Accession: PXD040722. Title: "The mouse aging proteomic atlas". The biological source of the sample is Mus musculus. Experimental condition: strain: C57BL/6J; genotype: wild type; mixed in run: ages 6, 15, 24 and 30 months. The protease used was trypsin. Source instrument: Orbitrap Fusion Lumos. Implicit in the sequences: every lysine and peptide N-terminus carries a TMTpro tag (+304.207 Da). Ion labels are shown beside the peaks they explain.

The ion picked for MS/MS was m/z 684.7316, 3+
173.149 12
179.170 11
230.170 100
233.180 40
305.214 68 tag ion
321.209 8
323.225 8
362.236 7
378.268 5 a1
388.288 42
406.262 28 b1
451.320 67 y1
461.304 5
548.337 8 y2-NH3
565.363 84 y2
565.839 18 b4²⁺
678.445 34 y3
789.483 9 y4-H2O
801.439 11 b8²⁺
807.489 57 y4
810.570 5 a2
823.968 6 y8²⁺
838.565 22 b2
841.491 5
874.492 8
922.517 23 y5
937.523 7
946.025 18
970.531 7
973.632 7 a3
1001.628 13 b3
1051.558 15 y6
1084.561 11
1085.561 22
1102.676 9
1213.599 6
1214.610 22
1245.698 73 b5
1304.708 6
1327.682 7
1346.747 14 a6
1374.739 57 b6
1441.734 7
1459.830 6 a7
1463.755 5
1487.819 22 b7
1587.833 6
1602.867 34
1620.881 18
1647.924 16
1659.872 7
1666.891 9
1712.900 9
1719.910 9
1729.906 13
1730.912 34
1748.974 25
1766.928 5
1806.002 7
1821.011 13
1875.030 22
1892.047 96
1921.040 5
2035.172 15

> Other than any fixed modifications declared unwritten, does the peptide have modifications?
The answer is no.

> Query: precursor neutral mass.
Taking the proton mass 1.00728 off the m/z and then multiplying by 3 gives 2051.173 Da.

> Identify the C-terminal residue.
That is lysine (K).

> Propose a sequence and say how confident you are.
#1 TKYEDEINK | 0.99

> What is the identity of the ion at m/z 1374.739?
m/z 1374.739 = b6; the first 6 residues (TKYEDE), charge 1+.

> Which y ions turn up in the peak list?
y1, y2, y3, y4, y5, y6 and y8.

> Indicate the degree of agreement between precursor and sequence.
Calc. m/z 684.7313, error +0.4 ppm.

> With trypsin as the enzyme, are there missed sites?
1; cleavage was missed after K2.